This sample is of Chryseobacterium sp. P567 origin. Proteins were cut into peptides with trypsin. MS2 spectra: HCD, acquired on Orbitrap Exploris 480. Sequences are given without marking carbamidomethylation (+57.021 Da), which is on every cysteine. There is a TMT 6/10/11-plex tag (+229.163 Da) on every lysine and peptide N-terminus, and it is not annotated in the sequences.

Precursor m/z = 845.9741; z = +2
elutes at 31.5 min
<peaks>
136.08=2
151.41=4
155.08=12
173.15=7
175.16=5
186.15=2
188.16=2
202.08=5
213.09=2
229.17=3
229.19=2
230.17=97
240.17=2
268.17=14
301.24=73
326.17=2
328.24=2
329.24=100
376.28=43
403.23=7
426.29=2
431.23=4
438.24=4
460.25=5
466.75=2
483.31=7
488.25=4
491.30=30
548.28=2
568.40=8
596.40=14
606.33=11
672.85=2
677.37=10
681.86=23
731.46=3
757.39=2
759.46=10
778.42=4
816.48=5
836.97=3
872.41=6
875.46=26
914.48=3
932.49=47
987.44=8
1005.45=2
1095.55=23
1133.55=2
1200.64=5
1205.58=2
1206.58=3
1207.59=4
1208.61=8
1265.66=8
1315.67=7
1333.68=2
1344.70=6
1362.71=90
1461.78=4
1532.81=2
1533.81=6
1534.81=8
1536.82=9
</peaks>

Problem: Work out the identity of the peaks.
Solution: y1 +K 376.28, y2 +D 491.30, y3 +D 606.33, y4 +A 677.37, y5 +T 778.42, y6 +P 875.46, y6 2+ 438.24, y7 +G 932.49, y7 2+ 466.75, y8 +Y 1095.55, y8 2+ 548.28, y10 +GL 1265.66, y11 +P 1362.71, y11 2+ 681.86, b1 +V 329.24, b2 +P 426.29, b3 +G 483.31, b4 +L 596.40, b5 +Y 759.46, b6 +G 816.48, b10 1200.64, b11 +D 1315.67, y7-H2O 914.48, y11-H2O 1344.70, y11-H2O 2+ 672.85, a1 301.24, a4 568.40, a5 731.46, precursor-H2O 2+ 836.97, internal-PG 155.08, internal-PGL 268.17, internal-PGLY 431.23, internal-PGLYG 488.25, immonium Y 136.08, whole tag 230.17

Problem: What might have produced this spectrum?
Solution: {"VPGLYGPTADDK": "99%"}

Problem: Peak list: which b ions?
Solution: b1, b2, b3, b4, b5, b6, b10 and b11.

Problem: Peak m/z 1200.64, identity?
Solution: That peak, m/z 1200.64, is b10: the first 10 residues (VPGLYGPTAD), charge 1+.

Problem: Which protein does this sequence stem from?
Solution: Damage-inducible protein DinB (EU348_10915, A0A411DMR8, Chryseobacterium indologenes), residues 153 to 164 (not unique: other genes encoding it, 1).